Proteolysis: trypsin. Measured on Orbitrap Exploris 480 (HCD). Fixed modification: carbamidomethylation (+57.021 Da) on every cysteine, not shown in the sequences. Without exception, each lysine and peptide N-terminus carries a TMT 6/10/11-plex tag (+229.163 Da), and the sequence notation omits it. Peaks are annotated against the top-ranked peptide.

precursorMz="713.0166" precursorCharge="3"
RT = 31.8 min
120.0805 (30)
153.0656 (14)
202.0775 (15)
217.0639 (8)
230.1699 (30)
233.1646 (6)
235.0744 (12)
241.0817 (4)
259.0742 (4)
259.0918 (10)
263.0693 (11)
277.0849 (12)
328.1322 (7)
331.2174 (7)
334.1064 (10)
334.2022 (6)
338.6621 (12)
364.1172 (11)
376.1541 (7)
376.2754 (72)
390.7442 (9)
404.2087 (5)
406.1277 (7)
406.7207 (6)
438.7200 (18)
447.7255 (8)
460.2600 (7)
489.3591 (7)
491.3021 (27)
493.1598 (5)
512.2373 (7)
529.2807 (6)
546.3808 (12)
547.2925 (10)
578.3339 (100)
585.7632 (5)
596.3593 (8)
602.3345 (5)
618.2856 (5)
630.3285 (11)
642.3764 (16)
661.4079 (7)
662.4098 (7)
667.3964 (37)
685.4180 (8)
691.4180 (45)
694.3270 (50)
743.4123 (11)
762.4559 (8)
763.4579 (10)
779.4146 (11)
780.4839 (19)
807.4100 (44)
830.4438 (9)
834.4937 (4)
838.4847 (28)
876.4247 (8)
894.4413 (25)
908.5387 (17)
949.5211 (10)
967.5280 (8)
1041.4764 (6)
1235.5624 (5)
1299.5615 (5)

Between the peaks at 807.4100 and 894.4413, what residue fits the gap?
Delta = 87.0313; match: serine (S) (residue mass 87.0320).

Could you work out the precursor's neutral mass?
2136.028 Da; that is (m/z − 1.00728) times 3.

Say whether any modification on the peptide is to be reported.
Yes, specifically oxidation on M4 and oxidation on M7.

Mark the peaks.
376.2754 y1 +K; 491.3021 y2 +D; 578.3339 y3 +S; 691.4180 y4 +L; 838.4847 y5 +F; 967.5280 y6 +E; 331.2174 b1 +T; 460.2600 b2 +E; 547.2925 b3 +S; 694.3270 b4 +M[+15.9949]; 807.4100 b5 +I; 894.4413 b6 +S; 1041.4764 b7 +M[+15.9949]; 1299.5615 b9 +EE; 949.5211 y6-18; 529.2807 b3-18; 630.3285 b4-64; 743.4123 b5-64; 830.4438 b6-64; 876.4247 b6-18; 1235.5624 b9-64; 779.4146 a5; 217.0639 int. SM[+15.9949]-18; 235.0744 int. SM[+15.9949]; 241.0817 int. EE-18; 259.0742 int. M[+15.9949]E-18; 259.0918 int. EE; 277.0849 int. M[+15.9949]E; 364.1172 int. ESM[+15.9949]; 406.1277 int. M[+15.9949]EE; 493.1598 int. SM[+15.9949]EE; 120.0805 imm(F); 230.1699 cleaved tag

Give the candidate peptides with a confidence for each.
TESM[+15.9949]ISM[+15.9949]EEFLSDK
ID confidence: 99%
Other candidates: nothing close

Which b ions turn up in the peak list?
b1, b2, b3, b4, b5, b6, b7 and b9.

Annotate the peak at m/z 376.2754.
That's y1 at m/z 376.2754, in other words the last residue (K), charge 1+.

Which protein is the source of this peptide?
AsnC family transcriptional regulator (EU348_15220, A0A411DQ01, Chryseobacterium indologenes), residues 134 to 147.

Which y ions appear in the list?
y1, y2, y3, y4, y5 and y6.